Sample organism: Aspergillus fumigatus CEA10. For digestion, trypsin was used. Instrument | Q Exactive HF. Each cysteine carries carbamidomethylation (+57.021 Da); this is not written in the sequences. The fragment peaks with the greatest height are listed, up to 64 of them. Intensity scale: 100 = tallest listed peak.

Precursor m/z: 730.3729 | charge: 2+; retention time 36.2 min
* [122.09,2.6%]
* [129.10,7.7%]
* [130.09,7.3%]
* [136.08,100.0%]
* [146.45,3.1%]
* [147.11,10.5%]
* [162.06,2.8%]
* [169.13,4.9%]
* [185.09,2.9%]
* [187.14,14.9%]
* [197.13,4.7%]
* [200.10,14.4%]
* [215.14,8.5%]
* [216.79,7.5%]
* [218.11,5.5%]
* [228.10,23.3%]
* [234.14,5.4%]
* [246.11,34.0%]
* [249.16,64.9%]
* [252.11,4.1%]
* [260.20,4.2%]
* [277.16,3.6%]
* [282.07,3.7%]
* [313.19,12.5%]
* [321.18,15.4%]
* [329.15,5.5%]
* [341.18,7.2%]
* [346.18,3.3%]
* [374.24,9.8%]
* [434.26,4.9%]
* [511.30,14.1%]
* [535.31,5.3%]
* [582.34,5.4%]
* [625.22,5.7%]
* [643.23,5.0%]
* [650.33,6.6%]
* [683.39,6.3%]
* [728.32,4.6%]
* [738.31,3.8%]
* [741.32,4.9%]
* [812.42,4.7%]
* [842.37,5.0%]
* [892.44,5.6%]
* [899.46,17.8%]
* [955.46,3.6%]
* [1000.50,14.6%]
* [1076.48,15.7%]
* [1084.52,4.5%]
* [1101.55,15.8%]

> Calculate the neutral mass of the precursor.
1458.731 Da, found by subtracting 1.00728 from the m/z and multiplying the difference by 2.

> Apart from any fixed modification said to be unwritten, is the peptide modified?
No.

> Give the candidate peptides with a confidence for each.
SGTLTTSETAHNLK, near certain, 99%

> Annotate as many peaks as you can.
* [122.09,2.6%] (unassigned)
* [129.10,7.7%] (y1-H2O)
* [130.09,7.3%] (y1-NH3)
* [136.08,100.0%] (unassigned)
* [146.45,3.1%] (unassigned)
* [147.11,10.5%] (y1)
* [162.06,2.8%] (unassigned)
* [169.13,4.9%] (unassigned)
* [185.09,2.9%] (unassigned)
* [187.14,14.9%] (unassigned)
* [197.13,4.7%] (unassigned)
* [200.10,14.4%] (unassigned)
* [215.14,8.5%] (unassigned)
* [216.79,7.5%] (unassigned)
* [218.11,5.5%] (a3)
* [228.10,23.3%] (b3-H2O)
* [234.14,5.4%] (unassigned)
* [246.11,34.0%] (b3)
* [249.16,64.9%] (unassigned)
* [252.11,4.1%] (unassigned)
* [260.20,4.2%] (y2)
* [277.16,3.6%] (unassigned)
* [282.07,3.7%] (unassigned)
* [313.19,12.5%] (unassigned)
* [321.18,15.4%] (unassigned)
* [329.15,5.5%] (unassigned)
* [341.18,7.2%] (b4-H2O)
* [346.18,3.3%] (unassigned)
* [374.24,9.8%] (y3)
* [434.26,4.9%] (unassigned)
* [511.30,14.1%] (y4)
* [535.31,5.3%] (unassigned)
* [582.34,5.4%] (y5)
* [625.22,5.7%] (unassigned)
* [643.23,5.0%] (unassigned)
* [650.33,6.6%] (unassigned)
* [683.39,6.3%] (y6)
* [728.32,4.6%] (unassigned)
* [738.31,3.8%] (unassigned)
* [741.32,4.9%] (unassigned)
* [812.42,4.7%] (y7)
* [842.37,5.0%] (unassigned)
* [892.44,5.6%] (unassigned)
* [899.46,17.8%] (y8)
* [955.46,3.6%] (unassigned)
* [1000.50,14.6%] (y9)
* [1076.48,15.7%] (unassigned)
* [1084.52,4.5%] (y10-NH3)
* [1101.55,15.8%] (y10)

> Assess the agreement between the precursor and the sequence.
The theoretical value, m/z 730.3730, yields a relative error of -0.1 ppm.

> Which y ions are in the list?
y1, y2, y3, y4, y5, y6, y7, y8, y9 and y10.